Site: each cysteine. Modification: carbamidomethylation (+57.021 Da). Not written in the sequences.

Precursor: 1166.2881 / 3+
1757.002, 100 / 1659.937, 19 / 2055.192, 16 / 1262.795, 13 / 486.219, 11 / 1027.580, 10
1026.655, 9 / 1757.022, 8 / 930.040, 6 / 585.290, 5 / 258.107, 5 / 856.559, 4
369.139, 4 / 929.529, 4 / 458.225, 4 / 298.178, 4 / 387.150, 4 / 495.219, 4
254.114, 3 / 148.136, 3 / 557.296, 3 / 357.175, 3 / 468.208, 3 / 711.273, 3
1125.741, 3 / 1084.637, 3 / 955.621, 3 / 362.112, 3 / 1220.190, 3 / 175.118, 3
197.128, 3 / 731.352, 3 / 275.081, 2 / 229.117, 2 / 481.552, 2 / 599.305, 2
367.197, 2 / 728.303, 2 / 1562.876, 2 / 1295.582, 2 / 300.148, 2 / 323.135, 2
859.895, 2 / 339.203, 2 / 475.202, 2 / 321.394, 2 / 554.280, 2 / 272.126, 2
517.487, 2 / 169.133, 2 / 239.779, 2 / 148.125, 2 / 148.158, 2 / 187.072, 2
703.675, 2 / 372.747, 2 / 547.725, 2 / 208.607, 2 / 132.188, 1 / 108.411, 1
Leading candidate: VEGEAVICNSPSSIPVTPPGQDHVAVTIQLLLR, probability 90%
Chemical formula: C153H254N42O49S
Error: +0.8 ppm
Explained intensity: 68%
Order taken from the database: V1-E2, G3-A5, I7-I14, P15-V16, G20-D22, T27-L32
Identified fragments:
PV-CO internal: 169.13
y1: 175.12
EG internal: 187.07
PV internal: 197.13
b2: 229.12
GEA internal: 258.11
CN internal: 275.08
GEAV internal: 357.18
CNS internal: 362.11
EGEA internal: 387.15
a5: 458.23
b5-H2O: 468.21
b5: 486.22
PPGQD internal: 495.22
b6: 585.29
y7: 856.56
y17²⁺: 929.53
y8: 955.62
y9: 1026.66
y19²⁺: 1027.58
y10: 1125.74
y11: 1262.80
y14: 1562.88
y15: 1659.94
y16: 1757.00

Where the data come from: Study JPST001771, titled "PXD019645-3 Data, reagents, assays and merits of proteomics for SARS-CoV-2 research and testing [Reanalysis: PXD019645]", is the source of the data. Digestion enzyme: trypsin. Source instrument: Orbitrap Fusion Lumos.